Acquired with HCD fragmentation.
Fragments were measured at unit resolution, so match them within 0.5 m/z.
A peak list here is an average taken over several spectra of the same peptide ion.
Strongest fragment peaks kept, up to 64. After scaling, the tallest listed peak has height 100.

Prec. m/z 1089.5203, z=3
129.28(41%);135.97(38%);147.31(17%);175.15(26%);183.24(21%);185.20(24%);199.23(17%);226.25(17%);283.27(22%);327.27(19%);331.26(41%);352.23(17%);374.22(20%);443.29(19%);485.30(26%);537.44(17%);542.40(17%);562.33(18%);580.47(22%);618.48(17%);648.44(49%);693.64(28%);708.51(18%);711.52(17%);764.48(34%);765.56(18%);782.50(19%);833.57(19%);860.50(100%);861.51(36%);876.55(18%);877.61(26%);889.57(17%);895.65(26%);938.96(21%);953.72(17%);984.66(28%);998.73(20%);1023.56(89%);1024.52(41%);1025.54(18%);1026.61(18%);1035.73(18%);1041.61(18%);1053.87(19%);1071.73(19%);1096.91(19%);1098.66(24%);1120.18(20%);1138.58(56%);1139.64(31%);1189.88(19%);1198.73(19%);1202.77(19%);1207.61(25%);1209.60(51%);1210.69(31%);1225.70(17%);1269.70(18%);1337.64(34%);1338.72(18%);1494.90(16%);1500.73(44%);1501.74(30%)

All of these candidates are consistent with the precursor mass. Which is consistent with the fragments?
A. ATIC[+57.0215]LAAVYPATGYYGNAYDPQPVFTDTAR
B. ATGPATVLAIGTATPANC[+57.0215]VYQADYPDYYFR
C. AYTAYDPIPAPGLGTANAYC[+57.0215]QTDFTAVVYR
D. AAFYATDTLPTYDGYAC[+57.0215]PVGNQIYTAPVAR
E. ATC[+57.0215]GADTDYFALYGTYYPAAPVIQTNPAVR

(B)
The number of matched b and y ions is 1 for A, 16 for B, 9 for C, 3 for D and 2 for E.

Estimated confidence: firm
Peaks accounted for:
mz,ion
860.50,y6
1023.56,y7
1138.58,y8
1209.60,y9
648.44,y4
1500.73,y11
1024.52,y7 M+1
135.97,immonium Y
861.51,y6 M+1
764.48,b9-H2O
1337.64,y10
1139.64,y8 M+1
1210.69,y9 M+1
1501.74,y11 M+1
895.65,b10
877.61,b10-H2O
485.30,y3
175.15,y1
1098.66,y18-H2O++
580.47,b7-H2O
327.27,b4
782.50,b9
765.56,b9-H2O M+1
1035.73,b12-H2O
1338.72,y10 M+1
1269.70,y22-H2O++
711.52,b8
1225.70,b14